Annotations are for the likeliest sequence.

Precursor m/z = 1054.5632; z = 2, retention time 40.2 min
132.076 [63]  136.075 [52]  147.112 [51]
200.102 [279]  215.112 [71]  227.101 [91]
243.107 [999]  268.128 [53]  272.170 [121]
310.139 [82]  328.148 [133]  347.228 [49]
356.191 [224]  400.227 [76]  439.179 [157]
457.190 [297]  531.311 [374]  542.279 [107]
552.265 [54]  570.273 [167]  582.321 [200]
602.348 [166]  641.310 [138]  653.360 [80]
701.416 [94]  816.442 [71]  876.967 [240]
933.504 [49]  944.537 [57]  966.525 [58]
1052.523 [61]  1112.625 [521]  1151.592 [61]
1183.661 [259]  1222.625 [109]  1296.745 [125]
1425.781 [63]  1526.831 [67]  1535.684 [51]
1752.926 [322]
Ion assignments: 147.112 y1, 347.228 y3, 531.311 y5, 602.348 y6, 701.416 y7, 816.442 y8, 944.537 y9, 1112.625 y11, 1183.661 y12, 1296.745 y13, 1425.781 y14, 1526.831 y15, 1752.926 y17, 876.967 y17(2+), 933.504 y18(2+), 243.107 b2, 356.191 b3, 215.112 a2, 227.101 internal-PE, 310.139 internal-PET-H2O, 328.148 internal-PET, 457.190 internal-PETE, 570.273 internal-PETEI, 582.321 internal-PAKDVA, 641.310 internal-PETEIA
Matches:
* [Carbamyl]-AQLPETEIAPAKDVAPSTVK, 99%
Mods: carbamylation on the N-terminus | Chemical formula: C92H154N24O32 | Calculated monoisotopic mass: 2107.1161 Da | Intensity explained: 78% | Protein match: Microtubule-associated protein 4 (MAP4, P27816) | Species: Homo sapiens | Order taken from the database: A1-Q2, P4-E5, P10-A11, P16-S17, T18-V19

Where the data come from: The biological material was derived from Homo sapiens. Experimental condition: clinical group: histologically normal; time: fetal; material: testis; extract: basic reversed-phase peptide fractionation; method: basic reversed-phase fractionation, LTQ Orbitrap Elite; fraction: 24. The fragmentation method was HCD.